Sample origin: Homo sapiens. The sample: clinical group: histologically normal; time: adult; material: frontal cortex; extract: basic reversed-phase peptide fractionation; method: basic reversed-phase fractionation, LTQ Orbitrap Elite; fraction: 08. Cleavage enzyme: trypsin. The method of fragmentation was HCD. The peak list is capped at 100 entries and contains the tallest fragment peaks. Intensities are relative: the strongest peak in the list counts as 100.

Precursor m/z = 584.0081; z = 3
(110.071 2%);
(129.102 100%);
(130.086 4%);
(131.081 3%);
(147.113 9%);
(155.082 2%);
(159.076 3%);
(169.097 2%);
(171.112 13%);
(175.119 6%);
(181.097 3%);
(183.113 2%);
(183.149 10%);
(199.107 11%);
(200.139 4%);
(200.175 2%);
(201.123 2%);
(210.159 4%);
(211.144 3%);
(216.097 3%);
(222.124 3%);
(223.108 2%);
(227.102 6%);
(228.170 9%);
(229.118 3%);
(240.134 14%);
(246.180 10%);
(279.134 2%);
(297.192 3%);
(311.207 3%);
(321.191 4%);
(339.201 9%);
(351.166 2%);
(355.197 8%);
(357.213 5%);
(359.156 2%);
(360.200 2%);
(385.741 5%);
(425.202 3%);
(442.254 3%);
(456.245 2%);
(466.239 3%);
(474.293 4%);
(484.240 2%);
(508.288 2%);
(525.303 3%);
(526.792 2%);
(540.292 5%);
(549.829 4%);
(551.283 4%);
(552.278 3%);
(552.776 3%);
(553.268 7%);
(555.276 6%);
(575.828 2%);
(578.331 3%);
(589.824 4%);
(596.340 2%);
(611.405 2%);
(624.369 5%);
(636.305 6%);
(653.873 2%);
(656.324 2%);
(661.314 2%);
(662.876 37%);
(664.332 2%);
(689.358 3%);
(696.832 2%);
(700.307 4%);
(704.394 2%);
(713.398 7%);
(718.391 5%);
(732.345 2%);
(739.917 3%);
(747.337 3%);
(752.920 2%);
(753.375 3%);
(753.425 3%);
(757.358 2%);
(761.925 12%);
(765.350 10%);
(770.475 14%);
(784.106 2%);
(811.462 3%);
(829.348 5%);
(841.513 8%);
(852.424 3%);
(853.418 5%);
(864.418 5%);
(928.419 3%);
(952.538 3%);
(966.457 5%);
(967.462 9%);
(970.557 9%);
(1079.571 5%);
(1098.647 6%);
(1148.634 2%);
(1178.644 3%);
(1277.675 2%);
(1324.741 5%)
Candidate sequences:
- KVPTPEKEAPAKVEVK (almost certain)
Monoisotopic mass: 1749.0036 Da
Mass error: -0.7 ppm
Matched intensity: 58%
Bonds covered: 12 of 15
From protein: Neurofilament heavy polypeptide (NEFH, P12036)
Position in protein: 902-917
Organism: Homo sapiens
Observed mass: 1749.002 Da
Peak assignments: 129.102: y_1-H2O+, 662.876: y_12++, 240.134: int. APA, 770.475: y_7+, 761.925: y_14++, 246.180: y_2+, 970.557: y_9+, 147.113: y_1+, 228.170: b_2+, 355.197: int. PEK, 841.513: y_8+, 713.398: y_13++, 555.276: int. PEKEA, 1098.647: y_10+, 1324.741: y_12+, 385.741: y_7++, 624.369: int. PAKVEV, 357.213: y_3-H2O+, 210.159: b_2-H2O+, 549.829: y_10++, 130.086: y_1-NH3+, 474.293: y_4+, 753.425: b_14++ M+1, 952.538: y_9-H2O+, 297.192: int. PAK, 525.303: int. PAKVE, 811.462: y_15++, 425.202: int. PTPE, 578.331: prec-NH3+++, 211.144: b_2-NH3+, 484.240: int. PEKE, 508.288: y_14+++, 704.394: y_13-H2O++, 456.245: int. TPEK, 752.920: b_14++, 1148.634: b_11+, 653.873: y_12-H2O++, 200.175: a_2+